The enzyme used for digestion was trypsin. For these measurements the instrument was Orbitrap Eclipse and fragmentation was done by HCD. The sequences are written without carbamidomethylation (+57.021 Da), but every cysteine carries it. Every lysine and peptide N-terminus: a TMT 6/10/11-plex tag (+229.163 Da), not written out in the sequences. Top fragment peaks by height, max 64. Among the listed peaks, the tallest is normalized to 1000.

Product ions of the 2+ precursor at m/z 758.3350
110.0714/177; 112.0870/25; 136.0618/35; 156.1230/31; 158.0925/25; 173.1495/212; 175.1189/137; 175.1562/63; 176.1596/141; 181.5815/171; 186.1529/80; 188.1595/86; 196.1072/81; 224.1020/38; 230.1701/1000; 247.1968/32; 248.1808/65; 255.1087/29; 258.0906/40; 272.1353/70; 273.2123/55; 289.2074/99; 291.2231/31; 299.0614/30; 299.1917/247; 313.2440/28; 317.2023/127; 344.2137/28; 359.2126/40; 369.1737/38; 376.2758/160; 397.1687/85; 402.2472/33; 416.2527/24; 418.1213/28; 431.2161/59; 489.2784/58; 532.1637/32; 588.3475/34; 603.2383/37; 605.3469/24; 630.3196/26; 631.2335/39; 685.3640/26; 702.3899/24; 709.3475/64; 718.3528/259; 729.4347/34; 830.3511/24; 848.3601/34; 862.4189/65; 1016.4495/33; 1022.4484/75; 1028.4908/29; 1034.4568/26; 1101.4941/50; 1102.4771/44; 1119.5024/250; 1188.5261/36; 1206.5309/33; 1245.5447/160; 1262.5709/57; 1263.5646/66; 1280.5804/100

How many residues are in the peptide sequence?
Residues: 10.

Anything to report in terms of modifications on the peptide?
Yes, specifically phosphorylation on S1.

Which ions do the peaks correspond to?
imm(R-NH3) 112.09; y1-NH3 158.09; y1 175.12; tag ion 230.17; y2-NH3 272.14; a1 369.17; b1 397.17; y3 402.25; int. PCC 418.12; y4 489.28; int. PCCN 532.16; y5 588.35; int. PCCNV 631.23; y6-NH3 685.36; y6 702.39; prec-H3PO4^2+ 709.35; b5-H3PO4 830.35; y7 862.42; b7-H3PO4 1016.45; y8 1022.45; y9-H2O 1101.49; y9-NH3 1102.48; y9 1119.50

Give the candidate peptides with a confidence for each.
S(ph)PCCNVSINR [near certain]

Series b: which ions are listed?
b1.

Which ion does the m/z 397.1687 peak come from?
That peak, m/z 397.1687, is b1: the first residue (S), charge 1+.

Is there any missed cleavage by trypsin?
Zero missed sites.

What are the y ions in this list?
y1, y3, y4, y5, y6, y7, y8 and y9.